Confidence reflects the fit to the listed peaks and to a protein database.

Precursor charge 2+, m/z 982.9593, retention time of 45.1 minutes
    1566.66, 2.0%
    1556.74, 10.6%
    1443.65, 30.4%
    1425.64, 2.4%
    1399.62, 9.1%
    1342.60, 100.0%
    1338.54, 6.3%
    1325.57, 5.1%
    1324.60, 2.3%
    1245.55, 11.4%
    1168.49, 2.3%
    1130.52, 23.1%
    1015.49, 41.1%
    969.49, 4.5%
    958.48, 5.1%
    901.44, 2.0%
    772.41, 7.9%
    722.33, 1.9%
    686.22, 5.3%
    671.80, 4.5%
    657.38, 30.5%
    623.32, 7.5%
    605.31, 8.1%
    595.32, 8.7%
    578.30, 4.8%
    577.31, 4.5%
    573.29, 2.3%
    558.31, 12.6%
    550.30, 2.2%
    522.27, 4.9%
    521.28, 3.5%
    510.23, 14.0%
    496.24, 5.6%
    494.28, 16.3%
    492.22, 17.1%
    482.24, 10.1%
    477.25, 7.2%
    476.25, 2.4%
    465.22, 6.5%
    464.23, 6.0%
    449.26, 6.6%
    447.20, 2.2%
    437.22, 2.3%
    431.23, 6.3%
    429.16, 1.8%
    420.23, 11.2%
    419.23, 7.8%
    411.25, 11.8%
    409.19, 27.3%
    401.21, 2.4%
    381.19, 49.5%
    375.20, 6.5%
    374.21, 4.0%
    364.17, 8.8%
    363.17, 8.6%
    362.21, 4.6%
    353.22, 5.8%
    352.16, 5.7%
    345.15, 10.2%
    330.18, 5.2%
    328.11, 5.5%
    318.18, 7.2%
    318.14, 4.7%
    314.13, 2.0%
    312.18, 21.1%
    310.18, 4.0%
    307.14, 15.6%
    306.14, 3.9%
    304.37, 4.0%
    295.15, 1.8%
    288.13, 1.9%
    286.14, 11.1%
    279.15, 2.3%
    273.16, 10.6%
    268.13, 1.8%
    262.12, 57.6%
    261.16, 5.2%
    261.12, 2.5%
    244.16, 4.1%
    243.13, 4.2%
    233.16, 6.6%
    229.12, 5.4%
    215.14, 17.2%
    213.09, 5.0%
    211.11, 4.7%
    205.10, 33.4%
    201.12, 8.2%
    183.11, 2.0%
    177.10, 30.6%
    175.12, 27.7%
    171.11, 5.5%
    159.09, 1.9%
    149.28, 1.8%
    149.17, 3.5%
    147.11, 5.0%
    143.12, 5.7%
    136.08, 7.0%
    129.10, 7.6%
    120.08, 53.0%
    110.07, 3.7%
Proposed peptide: GFGFITPDDGGEDVFVHR
Certainty: confident
Other contenders: none found
Modifications: none | Precursor error: -1.2 ppm | Precursor neutral mass: 1963.904 Da | Order not shown by the fragments: G1-F2, G11-E12
Fragment annotation: imm(H) 110.07, imm(F) 120.08, y1 175.12, a2 177.10, b2 205.10, internal PD 213.09, internal IT 215.14, internal FI-CO 233.16, internal FI 261.16, b3 262.12, y2-NH3 295.15, y2 312.18, internal TPD 314.13, internal GFI 318.18, internal PDD 328.11, internal FGF 352.16, internal FIT 362.21, a4 381.19, b4 409.19, y3 411.25, internal GFIT 419.23, internal TPDD 429.16, a5 494.28, b5 522.27, y4 558.31, a6 595.32, b6-H2O 605.31, b6 623.32, y5 657.38, y12++ 671.80, y13++ 722.33, y6 772.41, y8 958.48, y9 1015.49, y10 1130.52, y11 1245.55, y12-H2O 1324.60, y12-NH3 1325.57, y12 1342.60, y13-H2O 1425.64, y13 1443.65, y14 1556.74

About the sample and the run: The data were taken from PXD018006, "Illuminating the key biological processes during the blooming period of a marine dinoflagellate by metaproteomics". In terms of species, the sample is from Prorocentrum donghaiense. Experimental condition: material: cells (field phytoplankton); setting: coastal sea, dinoflagellate bloom area; extract: tryptic peptides, high-pH reversed-phase fraction. The digest was prepared with trypsin. For these measurements the instrument was Q Exactive HF and fragmentation was done by HCD.